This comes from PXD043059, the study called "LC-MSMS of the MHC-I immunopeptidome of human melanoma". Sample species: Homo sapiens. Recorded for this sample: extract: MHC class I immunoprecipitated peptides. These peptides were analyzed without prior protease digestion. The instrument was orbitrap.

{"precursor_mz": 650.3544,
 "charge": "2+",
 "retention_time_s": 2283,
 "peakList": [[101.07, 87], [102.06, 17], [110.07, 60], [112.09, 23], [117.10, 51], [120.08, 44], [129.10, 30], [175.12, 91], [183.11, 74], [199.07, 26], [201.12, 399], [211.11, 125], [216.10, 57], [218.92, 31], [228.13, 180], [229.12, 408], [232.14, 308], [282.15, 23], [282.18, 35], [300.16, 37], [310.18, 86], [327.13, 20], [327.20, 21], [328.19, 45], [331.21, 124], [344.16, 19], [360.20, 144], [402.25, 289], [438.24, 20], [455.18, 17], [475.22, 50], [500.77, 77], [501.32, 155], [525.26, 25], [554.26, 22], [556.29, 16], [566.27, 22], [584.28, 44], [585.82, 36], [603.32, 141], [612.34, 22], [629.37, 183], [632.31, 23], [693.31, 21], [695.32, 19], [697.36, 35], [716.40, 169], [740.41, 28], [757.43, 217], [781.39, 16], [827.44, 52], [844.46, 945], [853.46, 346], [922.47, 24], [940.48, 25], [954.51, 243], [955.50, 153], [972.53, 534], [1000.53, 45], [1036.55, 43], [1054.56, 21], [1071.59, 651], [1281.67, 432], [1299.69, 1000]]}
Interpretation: EVVQSQQVAVGR
Assignment confidence: 99%
Modified residues: none
Molecular formula: C54H94N18O19
Precursor mass error: -0.0 ppm
Share of listed intensity explained: 61%
Cleavages seen: 9 of 11
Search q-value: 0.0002
Protein match: Rho guanine nucleotide exchange factor 1 (ARHGEF1, Q92888)
Annotated peaks:
101.07,imm. Q
102.06,a1
112.09,imm. R-NH3
175.12,y1
201.12,a2
211.11,b2-H2O
216.10,int QS
228.13,int VQ
229.12,b2
232.14,y2
310.18,b3-H2O
327.20,int VVQ
328.19,b3
331.21,y3
344.16,int QSQ
402.25,y4
438.24,b4-H2O
525.26,b5-H2O
629.37,y6
740.41,y7-NH3
757.43,y7
781.39,b7-H2O
827.44,y8-NH3
844.46,y8
954.51,y9-H2O
955.50,y9-NH3
972.53,y9
1054.56,y10-NH3
1071.59,y10